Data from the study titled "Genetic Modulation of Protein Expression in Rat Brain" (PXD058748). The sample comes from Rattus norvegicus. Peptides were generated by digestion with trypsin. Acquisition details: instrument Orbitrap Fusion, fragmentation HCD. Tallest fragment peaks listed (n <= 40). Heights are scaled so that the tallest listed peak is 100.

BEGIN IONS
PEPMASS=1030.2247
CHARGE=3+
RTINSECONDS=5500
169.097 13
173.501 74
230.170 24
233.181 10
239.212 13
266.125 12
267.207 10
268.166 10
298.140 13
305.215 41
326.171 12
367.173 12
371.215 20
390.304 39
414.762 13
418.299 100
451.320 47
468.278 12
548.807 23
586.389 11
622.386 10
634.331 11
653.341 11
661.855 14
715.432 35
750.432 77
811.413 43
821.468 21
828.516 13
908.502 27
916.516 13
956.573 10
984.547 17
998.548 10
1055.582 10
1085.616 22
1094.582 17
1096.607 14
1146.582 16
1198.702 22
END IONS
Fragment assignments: 418.299 is b1 | 750.432 is y4 | 451.320 is y1 | 305.215 is tag ion | 390.304 is a1 | 715.432 is b4 | 908.502 is y6 | 1198.702 is b8 | 1085.616 is b7 | 821.468 is y5 | 1094.582 is y7 | 916.516 is b14++ | 169.097 is int PA | 298.140 is int PAE | 828.516 is b5 | 266.125 is int HQ | 367.173 is int THQ | 634.331 is int PGLTHQ | 586.389 is b3 | 268.166 is int LPG | 956.573 is b6
Ranking:
1. [+304.2071]-LPAELQELPGLTHQYWSAPSDK[+304.2071] (prob. 99%)
Modified residues: a TMTpro tag on the N-terminus and a TMTpro tag on K22; Molecular formula: C129[13C]14H220N30[15N]4O41; Explained intensity: 62%; Protein match: DNA repair nuclease/redox regulator APEX1 (Apex1, P43138); Location: 103-124; Stretches of unproven order: P2-A3, P9-Q14, P19-D21